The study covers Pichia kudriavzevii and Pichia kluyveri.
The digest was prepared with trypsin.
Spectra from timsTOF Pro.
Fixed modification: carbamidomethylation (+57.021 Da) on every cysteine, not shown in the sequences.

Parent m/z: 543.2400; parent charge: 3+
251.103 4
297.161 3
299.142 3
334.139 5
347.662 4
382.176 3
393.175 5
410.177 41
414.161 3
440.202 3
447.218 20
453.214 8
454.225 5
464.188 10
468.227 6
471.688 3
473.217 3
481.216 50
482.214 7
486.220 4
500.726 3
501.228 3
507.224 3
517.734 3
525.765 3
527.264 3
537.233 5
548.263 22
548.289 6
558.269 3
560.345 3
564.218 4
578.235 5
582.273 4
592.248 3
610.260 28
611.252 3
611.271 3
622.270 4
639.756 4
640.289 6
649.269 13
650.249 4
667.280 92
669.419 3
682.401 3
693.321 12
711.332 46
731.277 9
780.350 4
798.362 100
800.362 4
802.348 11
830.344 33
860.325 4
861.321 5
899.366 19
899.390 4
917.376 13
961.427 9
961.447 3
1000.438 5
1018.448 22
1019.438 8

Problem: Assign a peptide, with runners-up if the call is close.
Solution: HSGQAEGYSYTDANK
ID confidence: secure
Competing matches: none

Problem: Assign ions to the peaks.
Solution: internal YS = 251.103, b4 = 410.177, y4 = 447.218, b5-NH3 = 464.188, b5 = 481.216, y9-H2O^2 = 500.726, y9-H2O^2 isotope = 501.228, parent-H2O^3 = 537.233, y5 = 548.263, b6-H2O = 592.248, b6 = 610.260, b12-H2O^2 = 639.756, b7-H2O = 649.269, b7-NH3 = 650.249, b7 = 667.280, y6-H2O = 693.321, y6 = 711.332, y7-H2O = 780.350, y7 = 798.362, a8 = 802.348, b8 = 830.344, b9-H2O = 899.366, b9 = 917.376, y8 = 961.427, y9-H2O = 1000.438, y9 = 1018.448